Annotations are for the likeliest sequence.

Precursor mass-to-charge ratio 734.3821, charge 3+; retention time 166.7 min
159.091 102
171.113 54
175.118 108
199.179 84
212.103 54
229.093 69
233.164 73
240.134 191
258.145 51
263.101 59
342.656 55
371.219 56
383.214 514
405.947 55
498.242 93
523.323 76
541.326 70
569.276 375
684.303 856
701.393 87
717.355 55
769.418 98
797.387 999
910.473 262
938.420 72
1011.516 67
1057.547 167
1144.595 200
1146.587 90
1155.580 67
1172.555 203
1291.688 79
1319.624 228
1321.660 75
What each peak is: internal-GL (171.113); y1 (175.118); internal-NN (229.093); b2-H2O (240.134); b2 (258.145); internal-FD (263.101); y6++ (342.656); y3 (383.214); y4 (498.242); b5-H2O (523.323); b5 (541.326); y5 (569.276); y6 (684.303); b7 (769.418); y7 (797.387); y8 (910.473); y9 (1057.547); b10 (1144.595); y10 (1172.555); y11 (1319.624)
What it could be: {"EKGLINNLFDFLLDADHAR": "firm"}
Modified residues: none; Formula: C99H153N27O30; Intensity explained: 82%; Backbone bonds with an ion: 13 of 18; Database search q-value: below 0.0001; Protein match: E3 ubiquitin-protein ligase TOM1 (TOM1, Q03280)

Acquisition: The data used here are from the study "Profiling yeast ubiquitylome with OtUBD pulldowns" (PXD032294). The sample was prepared from Saccharomyces cerevisiae. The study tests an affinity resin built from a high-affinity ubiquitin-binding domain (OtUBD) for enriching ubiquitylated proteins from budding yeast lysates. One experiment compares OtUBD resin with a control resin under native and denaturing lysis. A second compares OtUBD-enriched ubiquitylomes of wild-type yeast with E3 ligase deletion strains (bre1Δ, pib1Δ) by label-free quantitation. Yeast grown in YPD to mid-log phase and lysed by cryogrinding with NEM. Lysate was native or urea-denatured, then pulled down with OtUBD or control resin and eluted with glycine pH 2.5. Proteins were MMTS-alkylated, trypsin-digested and analysed by LC-MS/MS on a Q Exactive. Experimental condition: material: whole cell lysate, affinity pulldown eluate; medium: YPD; time: mid-exponential phase. Protein digestion was performed with trypsin. Instrument: Q Exactive.